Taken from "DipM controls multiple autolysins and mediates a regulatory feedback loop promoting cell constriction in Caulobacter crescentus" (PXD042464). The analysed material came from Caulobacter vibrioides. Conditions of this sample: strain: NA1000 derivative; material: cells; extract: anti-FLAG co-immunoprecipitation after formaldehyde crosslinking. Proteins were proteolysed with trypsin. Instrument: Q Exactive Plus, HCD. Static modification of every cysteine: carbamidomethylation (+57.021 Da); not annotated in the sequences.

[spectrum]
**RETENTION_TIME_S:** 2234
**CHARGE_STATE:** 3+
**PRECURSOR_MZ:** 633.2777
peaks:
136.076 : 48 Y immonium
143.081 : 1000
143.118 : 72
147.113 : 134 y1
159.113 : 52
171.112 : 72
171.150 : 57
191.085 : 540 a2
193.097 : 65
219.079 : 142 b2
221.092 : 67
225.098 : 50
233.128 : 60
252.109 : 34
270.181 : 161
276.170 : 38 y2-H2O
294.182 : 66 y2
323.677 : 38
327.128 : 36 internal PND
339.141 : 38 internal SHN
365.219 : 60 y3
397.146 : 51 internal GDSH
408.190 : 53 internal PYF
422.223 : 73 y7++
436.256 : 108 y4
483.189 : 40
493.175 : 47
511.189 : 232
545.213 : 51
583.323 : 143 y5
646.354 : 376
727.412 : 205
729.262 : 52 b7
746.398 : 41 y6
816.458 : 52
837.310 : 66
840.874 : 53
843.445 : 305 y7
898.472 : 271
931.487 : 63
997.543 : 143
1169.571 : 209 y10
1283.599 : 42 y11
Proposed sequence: SMGDSHNPNDPYFAAFK (99%)
Formula: C84H116N22O27S | Monoisotopic mass: 1896.8101 Da | Mass error: +0.6 ppm | Explained intensity: 40% | Bonds covered: 10 of 16 | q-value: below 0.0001 | Source protein: ABC transporter permease (CCNA_01587, A0A0H3C8G6) | Position in protein: 285-301 | Residues whose order the peaks leave open: S1-M2, G3-H6, P8-D10